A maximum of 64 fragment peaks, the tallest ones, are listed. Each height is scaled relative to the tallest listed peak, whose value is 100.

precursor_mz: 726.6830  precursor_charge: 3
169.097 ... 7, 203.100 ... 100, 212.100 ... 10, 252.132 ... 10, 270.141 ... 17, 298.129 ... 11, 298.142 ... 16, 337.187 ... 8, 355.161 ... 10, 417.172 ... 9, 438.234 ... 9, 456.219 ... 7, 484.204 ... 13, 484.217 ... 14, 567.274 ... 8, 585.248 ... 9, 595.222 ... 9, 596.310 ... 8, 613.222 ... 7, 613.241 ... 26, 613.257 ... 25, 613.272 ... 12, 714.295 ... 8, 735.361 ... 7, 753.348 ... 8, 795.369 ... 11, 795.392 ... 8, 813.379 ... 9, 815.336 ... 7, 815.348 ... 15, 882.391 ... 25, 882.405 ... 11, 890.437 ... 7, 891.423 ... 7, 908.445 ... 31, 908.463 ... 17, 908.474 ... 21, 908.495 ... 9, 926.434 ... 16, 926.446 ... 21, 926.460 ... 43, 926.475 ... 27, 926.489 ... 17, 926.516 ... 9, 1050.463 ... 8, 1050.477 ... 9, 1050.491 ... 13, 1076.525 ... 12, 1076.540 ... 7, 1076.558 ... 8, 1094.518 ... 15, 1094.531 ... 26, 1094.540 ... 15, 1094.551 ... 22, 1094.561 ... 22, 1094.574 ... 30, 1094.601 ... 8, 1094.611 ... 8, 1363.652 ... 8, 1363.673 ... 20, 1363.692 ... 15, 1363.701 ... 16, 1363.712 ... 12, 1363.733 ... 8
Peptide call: TPNPNTTSLPAPATPAEGEEPS
Certainty: low, 60%
Observed mass: 2177.027 Da
Peak annotations: [(203.100, "y2"), (926.460, "b9"), (908.445, "b9-H2O"), (613.241, "internal-PAEGEE"), (1094.551, "b11"), (270.141, "internal-PAT"), (298.142, "internal-PAE"), (1363.692, "b14"), (484.204, "internal-PAEGE"), (795.369, "b8-H2O"), (252.132, "internal-PAT-H2O"), (355.161, "internal-PAEG"), (813.379, "b8"), (438.234, "internal-PAPAT"), (567.274, "internal-PATPAE"), (337.187, "internal-PAPA"), (815.336, "y8"), (1076.540, "b11-H2O")]

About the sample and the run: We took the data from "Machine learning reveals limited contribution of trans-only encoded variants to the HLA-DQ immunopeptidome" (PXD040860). The sample analysed here came from Homo sapiens. Recorded for this sample: run type: fraction series; strain: IHW09060; material: HLA-homozygous B lymphoblastoid cells; medium: RPMI with 15% fetal bovine serum and sodium pyruvate; extract: HLA-DQ-bound peptides (SPVL3 antibody affinity eluate); fraction: RP-HPLC fraction 18. These are peptides measured without any protease digest. The experiment used TripleTOF 5600 as its mass spectrometer.